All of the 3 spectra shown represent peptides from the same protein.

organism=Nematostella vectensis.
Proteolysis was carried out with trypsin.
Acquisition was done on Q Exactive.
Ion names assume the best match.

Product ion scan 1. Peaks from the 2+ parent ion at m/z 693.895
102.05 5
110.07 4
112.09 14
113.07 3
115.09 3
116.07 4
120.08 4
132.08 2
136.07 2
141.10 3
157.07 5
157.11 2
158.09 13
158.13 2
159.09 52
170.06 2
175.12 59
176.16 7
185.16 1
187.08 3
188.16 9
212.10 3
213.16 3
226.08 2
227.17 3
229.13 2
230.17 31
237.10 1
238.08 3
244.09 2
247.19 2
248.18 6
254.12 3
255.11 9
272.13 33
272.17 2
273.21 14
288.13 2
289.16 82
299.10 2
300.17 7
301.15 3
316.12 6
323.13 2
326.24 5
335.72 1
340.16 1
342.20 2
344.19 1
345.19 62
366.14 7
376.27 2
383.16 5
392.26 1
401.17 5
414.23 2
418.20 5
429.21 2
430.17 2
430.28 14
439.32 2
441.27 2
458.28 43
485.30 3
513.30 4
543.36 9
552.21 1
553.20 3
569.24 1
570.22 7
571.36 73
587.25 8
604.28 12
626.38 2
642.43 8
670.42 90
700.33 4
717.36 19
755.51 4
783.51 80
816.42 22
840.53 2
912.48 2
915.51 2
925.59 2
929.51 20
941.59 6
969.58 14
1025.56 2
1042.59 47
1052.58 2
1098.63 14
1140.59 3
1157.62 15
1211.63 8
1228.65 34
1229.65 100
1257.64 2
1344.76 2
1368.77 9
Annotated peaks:
- 102.05: Imm-E
- 112.09: Imm-R-NH3
- 157.11: y(1)-H2O
- 158.09: y(1)-NH3
- 159.09: Imm-W
- 175.12: y(1)
- 185.16: LV-CO internal
- 213.16: LV internal
- 226.08: EN-H2O internal
- 227.17: LL internal
- 230.17: intact tag
- 244.09: EN internal
- 272.13: y(2)-NH3
- 272.17: LW-CO internal
- 288.13: WE-CO internal
- 289.16: y(2)
- 300.17: LW internal
- 316.12: WE internal
- 326.24: LLV internal
- 345.19: b(1)
- 401.17: y(3)-NH3
- 418.20: y(3)
- 429.21: LWE internal
- 430.17: WEN internal
- 430.28: a(2)
- 439.32: LLVL internal
- 458.28: b(2)
- 543.36: a(3)
- 571.36: b(3)
- 587.25: y(4)-NH3
- 604.28: y(4)
- 642.43: a(4)
- 670.42: b(4)
- 700.33: y(5)-NH3
- 717.36: y(5)
- 755.51: a(5)
- 783.51: b(5)
- 816.42: y(6)
- 912.48: y(7)-NH3
- 929.51: y(7)
- 941.59: a(6)
- 969.58: b(6)
- 1025.56: y(8)-NH3
- 1042.59: y(8)
- 1098.63: b(7)
Proposed peptide: (+229.16)-DLLVLWENR - secure, 99%

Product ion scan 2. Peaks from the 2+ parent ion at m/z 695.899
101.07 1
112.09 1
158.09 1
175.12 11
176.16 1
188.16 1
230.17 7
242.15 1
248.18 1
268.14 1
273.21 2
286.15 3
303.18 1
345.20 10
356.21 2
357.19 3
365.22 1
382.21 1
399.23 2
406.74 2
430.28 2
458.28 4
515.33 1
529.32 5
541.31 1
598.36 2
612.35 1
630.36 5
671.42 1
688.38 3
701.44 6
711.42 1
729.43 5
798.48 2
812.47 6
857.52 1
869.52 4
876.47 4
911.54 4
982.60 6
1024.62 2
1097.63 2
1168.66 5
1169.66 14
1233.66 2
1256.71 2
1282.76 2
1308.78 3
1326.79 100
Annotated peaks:
- 101.07: Imm-Q
- 112.09: Imm-R-NH3
- 158.09: y(1)-NH3
- 175.12: y(1)
- 230.17: intact tag
- 286.15: y(2)-NH3
- 303.18: y(2)
- 345.20: b(1)
- 399.23: y(3)-NH3
- 430.28: a(2)
- 458.28: b(2)
- 515.33: y(4)
- 529.32: b(3)
- 598.36: y(5)-CH4SO
- 612.35: b(4)-H2O
- 630.36: b(4)
- 701.44: a(5)
- 711.42: b(5)-H2O
- 729.43: b(5)
- 798.48: y(7)-CH4SO
- 812.47: b(6)-CH4SO
- 869.52: y(8)-CH4SO
- 876.47: b(6)
- 911.54: b(7)-CH4SO
- 982.60: y(9)-CH4SO
- 1024.62: b(8)-CH4SO
Proposed peptide: (+229.16)-DLATVM(+15.99)VLQR - secure, 99%

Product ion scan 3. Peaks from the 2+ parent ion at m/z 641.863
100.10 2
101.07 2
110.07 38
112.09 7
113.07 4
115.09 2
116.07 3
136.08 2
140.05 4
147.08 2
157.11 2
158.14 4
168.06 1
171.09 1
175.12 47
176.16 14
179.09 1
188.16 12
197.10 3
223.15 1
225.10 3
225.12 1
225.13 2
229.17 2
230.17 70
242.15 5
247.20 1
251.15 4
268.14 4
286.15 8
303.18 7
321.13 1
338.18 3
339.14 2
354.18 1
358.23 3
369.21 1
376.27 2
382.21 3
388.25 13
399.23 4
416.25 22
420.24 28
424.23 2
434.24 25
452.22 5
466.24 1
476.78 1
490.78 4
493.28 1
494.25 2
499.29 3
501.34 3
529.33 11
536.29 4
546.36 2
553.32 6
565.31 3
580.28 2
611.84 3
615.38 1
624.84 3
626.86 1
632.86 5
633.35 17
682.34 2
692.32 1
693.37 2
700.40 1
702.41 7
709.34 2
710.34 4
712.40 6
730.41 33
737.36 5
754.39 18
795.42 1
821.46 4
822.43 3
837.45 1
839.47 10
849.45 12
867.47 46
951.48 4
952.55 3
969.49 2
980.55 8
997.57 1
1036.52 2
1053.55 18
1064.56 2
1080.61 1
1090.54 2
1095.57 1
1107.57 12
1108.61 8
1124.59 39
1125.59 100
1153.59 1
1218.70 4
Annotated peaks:
- 101.07: Imm-Q
- 110.07: Imm-H
- 112.09: Imm-R-NH3
- 157.11: y(1)-H2O
- 175.12: y(1)
- 197.10: SH-CO internal
- 223.15: HL-CO internal
- 225.10: SH internal
- 230.17: intact tag
- 242.15: LQ internal
- 251.15: HL internal
- 286.15: y(2)-NH3
- 303.18: y(2)
- 321.13: NSH-H2O internal
- 338.18: SHL internal
- 339.14: NSH internal
- 388.25: a(1)
- 399.23: y(3)-NH3
- 416.25: b(1)
- 434.24: b(5)++
- 452.22: INSH internal
- 466.24: SHLQ internal
- 490.78: b(6)++
- 501.34: a(2)
- 529.33: b(2)
- 536.29: y(4)-NH3
- 553.32: y(4)
- 615.38: a(3)
- 632.86: p-H2O++
- 633.35: p-NH3++
- 702.41: a(4)
- 712.40: b(4)-H2O
- 730.41: b(4)
- 737.36: y(6)-NH3
- 754.39: y(6)
- 839.47: a(5)
- 849.45: b(5)-H2O
- 867.47: b(5)
- 952.55: a(6)
- 980.55: b(6)
- 1080.61: a(7)
- 1108.61: b(7)
Proposed peptide: (+229.16)-WINSHLQR - probable, 95%

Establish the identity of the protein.
Spectrin beta chain (NEMVEDRAFT_v1g165235, A7S1C0).